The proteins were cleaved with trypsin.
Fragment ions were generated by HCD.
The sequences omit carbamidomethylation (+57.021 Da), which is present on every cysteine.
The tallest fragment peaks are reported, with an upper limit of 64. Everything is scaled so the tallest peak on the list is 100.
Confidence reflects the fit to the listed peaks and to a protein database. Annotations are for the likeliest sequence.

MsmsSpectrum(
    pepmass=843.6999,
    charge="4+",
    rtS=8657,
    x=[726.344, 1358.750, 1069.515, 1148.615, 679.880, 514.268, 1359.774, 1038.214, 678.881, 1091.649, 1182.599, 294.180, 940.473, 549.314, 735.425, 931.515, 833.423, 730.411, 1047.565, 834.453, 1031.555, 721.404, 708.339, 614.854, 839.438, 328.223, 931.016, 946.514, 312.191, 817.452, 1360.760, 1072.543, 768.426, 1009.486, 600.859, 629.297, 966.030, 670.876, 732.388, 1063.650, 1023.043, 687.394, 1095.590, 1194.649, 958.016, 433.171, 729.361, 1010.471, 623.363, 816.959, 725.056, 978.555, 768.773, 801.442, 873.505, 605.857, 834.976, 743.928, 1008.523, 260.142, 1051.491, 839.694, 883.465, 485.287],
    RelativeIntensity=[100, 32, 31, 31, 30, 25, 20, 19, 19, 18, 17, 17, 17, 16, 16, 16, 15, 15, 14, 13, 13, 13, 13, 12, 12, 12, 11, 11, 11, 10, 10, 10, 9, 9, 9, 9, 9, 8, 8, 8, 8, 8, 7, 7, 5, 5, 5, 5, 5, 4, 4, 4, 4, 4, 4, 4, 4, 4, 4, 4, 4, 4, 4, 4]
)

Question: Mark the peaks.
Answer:
294.180 → y2
514.268 → y4
629.297 → y5
726.344 → y6
839.438 → y7
940.473 → y8
1069.515 → y9
1182.599 → y10
1008.523 → y17^2
1072.543 → y18^2
1038.214 → y27^3
260.142 → b2
978.555 → b9
1091.649 → b10
614.854 → b11^2
678.881 → b12^2
735.425 → b13^2
816.959 → b14^2
873.505 → b15^2
931.016 → b16^2
1031.555 → b18^2
1095.590 → b19^2
768.426 → b20^3
1051.491 → y9-18
605.857 → b11-18^2
966.030 → b17-17^2
1023.043 → b18-17^2
1063.650 → a10
312.191 → int(TIP)
433.171 → int(PN(deam)GY)
931.515 → b16^2 M+1

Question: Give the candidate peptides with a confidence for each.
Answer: KMPPRVPTAIHQLYLDSNKIETIPN(deam)GYFK, probability 0.99

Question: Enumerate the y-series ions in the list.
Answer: y2, y4, y5, y6, y7, y8, y9, y10, y17, y18 and y27.